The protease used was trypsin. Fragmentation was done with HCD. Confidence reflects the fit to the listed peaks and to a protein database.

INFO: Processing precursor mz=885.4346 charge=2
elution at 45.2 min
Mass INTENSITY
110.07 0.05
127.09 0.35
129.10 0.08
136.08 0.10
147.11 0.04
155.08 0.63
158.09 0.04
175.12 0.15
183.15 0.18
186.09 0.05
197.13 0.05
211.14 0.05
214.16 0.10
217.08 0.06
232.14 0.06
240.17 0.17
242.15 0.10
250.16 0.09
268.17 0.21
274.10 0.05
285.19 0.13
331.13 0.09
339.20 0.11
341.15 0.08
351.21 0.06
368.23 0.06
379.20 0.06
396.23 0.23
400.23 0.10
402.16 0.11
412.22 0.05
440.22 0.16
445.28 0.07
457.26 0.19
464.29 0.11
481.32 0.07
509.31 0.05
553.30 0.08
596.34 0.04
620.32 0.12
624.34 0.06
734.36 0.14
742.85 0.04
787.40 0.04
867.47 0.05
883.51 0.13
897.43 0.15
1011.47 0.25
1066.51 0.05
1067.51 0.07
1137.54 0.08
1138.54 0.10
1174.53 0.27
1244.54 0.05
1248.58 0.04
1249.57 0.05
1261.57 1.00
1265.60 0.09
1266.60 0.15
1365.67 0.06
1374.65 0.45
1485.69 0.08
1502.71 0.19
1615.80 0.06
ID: GPIQISYNYNYGPAGR (confidence 98%)
Modifications: none
Molecular formula: C80H116N22O24
Mass error: +0.8 ppm
Matched intensity: 72%
Precursor neutral mass: 1768.855 Da
Residues whose order the peaks leave open: G1-P2, P13-A14
Peaks accounted for: 175.12 [y1], 232.14 [y2], 400.23 [y4], 457.26 [y5], 620.32 [y6], 734.36 [y7], 897.43 [y8], 1011.47 [y9], 1174.53 [y10], 1261.57 [y11], 1374.65 [y12], 1502.71 [y13], 1615.80 [y14], 155.08 [b2], 268.17 [b3], 396.23 [b4], 509.31 [b5], 596.34 [b6], 158.09 [y1-17], 1244.54 [y11-17], 1485.69 [y13-17], 742.85 [y13-18^2], 250.16 [b3-18], 379.20 [b4-17], 127.09 [a2], 240.17 [a3], 368.23 [a4], 481.32 [a5], 183.15 [PI-28 internal], 211.14 [PI internal], 214.16 [IQ-28 internal], 242.15 [IQ internal], 339.20 [PIQ internal], 136.08 [immonium Y]